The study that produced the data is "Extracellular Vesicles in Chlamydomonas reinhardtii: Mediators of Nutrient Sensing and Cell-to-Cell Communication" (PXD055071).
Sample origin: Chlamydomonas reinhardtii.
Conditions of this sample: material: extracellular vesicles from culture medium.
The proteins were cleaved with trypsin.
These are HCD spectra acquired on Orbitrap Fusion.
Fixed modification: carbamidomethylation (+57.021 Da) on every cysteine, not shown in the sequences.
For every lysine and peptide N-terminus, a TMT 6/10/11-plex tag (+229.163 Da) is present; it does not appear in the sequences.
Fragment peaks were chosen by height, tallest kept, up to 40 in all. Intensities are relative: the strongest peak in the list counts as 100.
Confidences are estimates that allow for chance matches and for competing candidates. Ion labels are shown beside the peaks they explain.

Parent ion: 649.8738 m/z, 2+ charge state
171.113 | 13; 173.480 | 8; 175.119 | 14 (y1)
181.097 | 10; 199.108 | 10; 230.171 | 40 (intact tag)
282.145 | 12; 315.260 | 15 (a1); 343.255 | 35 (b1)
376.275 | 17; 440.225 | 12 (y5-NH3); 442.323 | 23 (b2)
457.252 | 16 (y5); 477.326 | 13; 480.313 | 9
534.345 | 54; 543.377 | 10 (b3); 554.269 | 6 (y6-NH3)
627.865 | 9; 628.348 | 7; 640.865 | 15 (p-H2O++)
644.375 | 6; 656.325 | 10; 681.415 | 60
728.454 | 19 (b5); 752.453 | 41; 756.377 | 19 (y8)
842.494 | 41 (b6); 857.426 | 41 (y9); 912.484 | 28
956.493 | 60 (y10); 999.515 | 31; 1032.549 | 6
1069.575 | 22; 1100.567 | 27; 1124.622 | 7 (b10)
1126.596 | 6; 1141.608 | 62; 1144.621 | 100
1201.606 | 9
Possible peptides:
#1 LVTGQNPGAGR	99%
PTMs: only the fixed ones
Error: +1.9 ppm
Explained intensity: 40%
Cleavages seen: 6 of 10
Measured neutral mass: 1297.733 Da
Order not fixed by the main ion series: G4-Q5, P7-G10